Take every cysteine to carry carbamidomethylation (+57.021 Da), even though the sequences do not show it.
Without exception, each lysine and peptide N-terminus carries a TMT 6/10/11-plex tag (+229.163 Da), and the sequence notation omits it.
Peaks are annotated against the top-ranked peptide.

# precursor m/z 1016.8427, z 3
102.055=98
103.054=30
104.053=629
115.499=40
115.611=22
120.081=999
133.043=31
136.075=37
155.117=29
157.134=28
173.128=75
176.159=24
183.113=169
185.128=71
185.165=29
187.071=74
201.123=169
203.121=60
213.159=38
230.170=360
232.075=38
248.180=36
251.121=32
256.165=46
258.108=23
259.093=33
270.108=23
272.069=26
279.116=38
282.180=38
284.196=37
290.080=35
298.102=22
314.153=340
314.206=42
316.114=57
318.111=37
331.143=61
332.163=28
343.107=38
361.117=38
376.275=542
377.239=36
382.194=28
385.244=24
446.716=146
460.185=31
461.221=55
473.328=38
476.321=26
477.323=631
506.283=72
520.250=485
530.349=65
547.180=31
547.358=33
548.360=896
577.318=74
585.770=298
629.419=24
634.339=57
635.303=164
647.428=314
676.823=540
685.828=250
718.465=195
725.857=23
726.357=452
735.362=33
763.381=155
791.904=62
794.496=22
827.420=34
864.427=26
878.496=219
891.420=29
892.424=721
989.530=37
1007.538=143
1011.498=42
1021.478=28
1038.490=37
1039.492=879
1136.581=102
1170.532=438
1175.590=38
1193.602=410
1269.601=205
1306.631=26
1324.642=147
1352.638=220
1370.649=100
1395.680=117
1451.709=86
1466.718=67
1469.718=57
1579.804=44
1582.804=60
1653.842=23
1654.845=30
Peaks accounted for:
y1: 376.28
y2: 477.32
y3: 548.36
y4: 647.43
y5: 718.47
y6: 878.50
y7: 1007.54
y8: 1136.58
y9: 1193.60
y10: 1324.64
y11: 1395.68
y12: 1466.72
y13: 1579.80
b1: 377.24
b2: 506.28
b3: 577.32
b4: 634.34
b5: 763.38
b6: 892.42
b7: 1039.49
b8: 1170.53
b9: 1269.60
b10: 1370.65
b11: 1469.72
b12: 1582.80
b13: 1653.84
y3-H2O: 530.35
y4-H2O: 629.42
y7-H2O: 989.53
y9-H2O: 1175.59
y10-H2O: 1306.63
b7-H2O: 1021.48
b10-H2O: 1352.64
b11-H2O: 1451.71
a6: 864.43
a7: 1011.50
int. IA-CO: 157.13
int. VT-CO: 173.13
int. VT-H2O: 183.11
int. IA: 185.13
int. VI-CO: 185.17
int. GE: 187.07
int. VT: 201.12
int. VI: 213.16
int. CA: 232.08
int. FM-CO: 251.12
int. IAA: 256.17
int. EAG: 258.11
int. EE: 259.09
int. EC-H2O: 272.07
int. FM: 279.12
int. VIA: 284.20
int. EC: 290.08
int. GEE-H2O: 298.10
int. MVT-H2O: 314.15
int. TVI: 314.21
int. GEE: 316.11
int. MGE: 318.11
int. CAV: 331.14
int. MVT: 332.16
int. ECA-H2O: 343.11
int. ECA: 361.12
int. TVIA: 385.24
int. ECAV: 460.19
imm(E): 102.06
imm(M): 104.05
imm(F): 120.08
imm(C(cam)): 133.04
tag ion: 230.17
b13 isotope: 1654.85
Best candidate: FEAGEEFMVTVIAAMGEECAVATK - 0.99
Elemental formula: C128[13C]8H216N28[15N]2O42S3 | Calculated monoisotopic mass: 3047.5060 Da | Mass error: +0.1 ppm | Matched intensity: 78% | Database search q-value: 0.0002 | From protein: Eukaryotic translation initiation factor 5A (eif5a, A0A669ELL5) | Location: 128-151 | Taxon: Oreochromis niloticus | Order taken from the database: none

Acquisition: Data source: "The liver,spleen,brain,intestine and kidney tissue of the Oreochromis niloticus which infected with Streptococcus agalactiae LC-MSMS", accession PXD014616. Sample species: Oreochromis niloticus niloticus. Sample conditions: fraction: 10. enzyme=trypsin. Acquired on Q Exactive with HCD.